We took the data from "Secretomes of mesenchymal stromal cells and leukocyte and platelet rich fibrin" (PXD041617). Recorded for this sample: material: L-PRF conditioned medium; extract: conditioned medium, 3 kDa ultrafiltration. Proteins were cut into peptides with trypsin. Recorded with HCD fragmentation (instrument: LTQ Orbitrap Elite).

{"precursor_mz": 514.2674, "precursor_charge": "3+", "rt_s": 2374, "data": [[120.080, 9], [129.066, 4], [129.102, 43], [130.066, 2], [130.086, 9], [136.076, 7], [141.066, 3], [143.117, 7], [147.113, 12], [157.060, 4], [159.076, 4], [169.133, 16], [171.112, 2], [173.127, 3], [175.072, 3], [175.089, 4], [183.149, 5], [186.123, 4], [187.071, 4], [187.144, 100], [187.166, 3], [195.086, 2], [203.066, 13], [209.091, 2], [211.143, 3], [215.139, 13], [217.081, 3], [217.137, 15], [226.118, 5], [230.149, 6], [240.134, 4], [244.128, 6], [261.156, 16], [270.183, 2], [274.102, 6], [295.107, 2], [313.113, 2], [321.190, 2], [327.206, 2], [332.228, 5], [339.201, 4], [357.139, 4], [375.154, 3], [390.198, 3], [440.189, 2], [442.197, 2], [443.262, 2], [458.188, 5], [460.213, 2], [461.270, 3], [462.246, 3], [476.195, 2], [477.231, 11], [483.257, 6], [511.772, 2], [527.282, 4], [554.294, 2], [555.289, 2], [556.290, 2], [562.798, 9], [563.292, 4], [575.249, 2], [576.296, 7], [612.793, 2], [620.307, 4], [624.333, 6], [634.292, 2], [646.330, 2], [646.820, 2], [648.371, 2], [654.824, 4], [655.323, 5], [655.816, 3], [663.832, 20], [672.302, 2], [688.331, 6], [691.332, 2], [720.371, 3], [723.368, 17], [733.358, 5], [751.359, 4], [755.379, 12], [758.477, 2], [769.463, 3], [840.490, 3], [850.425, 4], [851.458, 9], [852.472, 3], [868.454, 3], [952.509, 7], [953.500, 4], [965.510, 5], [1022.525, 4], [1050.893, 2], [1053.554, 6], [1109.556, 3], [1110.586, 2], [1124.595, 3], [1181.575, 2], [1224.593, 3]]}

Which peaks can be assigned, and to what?
147.113	y1 +K
261.156	y2 +N
390.198	y3 +E
477.231	y4 +S
576.296	y5 +V
723.368	y6 +F
851.458	y7 +K
952.509	y8 +T
1053.554	y9 +T
527.282	y9++
1124.595	y10 +A
562.798	y10++
620.307	y11++ +D
663.832	y12++ +S
720.371	y13++ +L
215.139	b2 +TL
483.257	b9++
129.102	y1-H2O
130.086	y1-NH3
244.128	y2-NH3
554.294	y10-NH3++
654.824	y12-H2O++
655.323	y12-NH3++
187.144	a2
159.076	int(DA-CO)
175.072	int(SD-CO)
187.071	int(DA)
203.066	int(SD)
217.081	int(SE)
230.149	int(TK)
274.102	int(SDA)
375.154	int(SDAT)
120.080	immonium F

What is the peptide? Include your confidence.
TLSDATTKFVSENK
Confidence in the match: confident, 99%

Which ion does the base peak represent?
The m/z 187.144 peak is a2, meaning the first 2 residues (TL), charge 1+, minus CO.